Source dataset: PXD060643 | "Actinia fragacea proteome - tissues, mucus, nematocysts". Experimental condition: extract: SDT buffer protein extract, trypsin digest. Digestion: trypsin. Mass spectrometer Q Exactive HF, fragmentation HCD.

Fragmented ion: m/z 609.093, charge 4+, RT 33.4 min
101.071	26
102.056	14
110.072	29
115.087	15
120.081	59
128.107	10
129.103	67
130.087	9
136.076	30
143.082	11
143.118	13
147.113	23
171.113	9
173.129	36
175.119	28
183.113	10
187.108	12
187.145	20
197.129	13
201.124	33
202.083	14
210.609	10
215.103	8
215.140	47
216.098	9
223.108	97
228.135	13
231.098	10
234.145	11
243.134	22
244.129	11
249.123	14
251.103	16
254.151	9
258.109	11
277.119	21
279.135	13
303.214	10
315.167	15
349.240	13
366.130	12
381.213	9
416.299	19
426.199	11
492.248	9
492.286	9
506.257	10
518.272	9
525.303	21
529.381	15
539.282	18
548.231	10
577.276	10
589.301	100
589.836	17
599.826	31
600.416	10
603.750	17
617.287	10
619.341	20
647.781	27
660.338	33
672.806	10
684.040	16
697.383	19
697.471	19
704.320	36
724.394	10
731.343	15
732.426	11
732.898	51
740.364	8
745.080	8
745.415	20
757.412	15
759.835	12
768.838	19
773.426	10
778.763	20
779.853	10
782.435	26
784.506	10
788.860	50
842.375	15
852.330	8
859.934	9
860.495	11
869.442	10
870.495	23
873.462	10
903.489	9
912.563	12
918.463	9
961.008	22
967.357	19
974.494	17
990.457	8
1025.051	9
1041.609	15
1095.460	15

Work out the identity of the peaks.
[(175.119, "y1+ +R"), (303.214, "y2+ +K"), (416.299, "y3+ +I"), (529.381, "y4+ +I"), (600.416, "y5+ +A"), (697.471, "y6+ +P"), (349.240, "y6++"), (784.506, "y7+ +S"), (912.563, "y8+ +Q"), (1041.609, "y9+ +E"), (589.836, "y10++ +H"), (697.383, "y12++ +SQ"), (732.898, "y13++ +A"), (782.435, "y14++ +V"), (903.489, "y16++ +EL"), (961.008, "y17++ +D"), (1025.051, "y18++ +K"), (745.080, "y20+++ +AL"), (778.763, "y21+++ +T"), (201.124, "b2+ +VT"), (757.412, "b7+"), (870.495, "b8+ +L"), (724.394, "y13-NH3++"), (773.426, "y14-H2O++"), (183.113, "b2-H2O+"), (254.151, "b3-H2O+"), (619.341, "b12-H2O++"), (859.934, "b16-H2O++"), (173.129, "a2+"), (101.071, "imm Q"), (102.056, "imm E"), (110.072, "imm H"), (745.415, "y20+++ iso1")]

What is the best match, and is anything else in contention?
  VTALKDELVASQHEQSPAIIKR [99%]

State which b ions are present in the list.
b2, b7 and b8.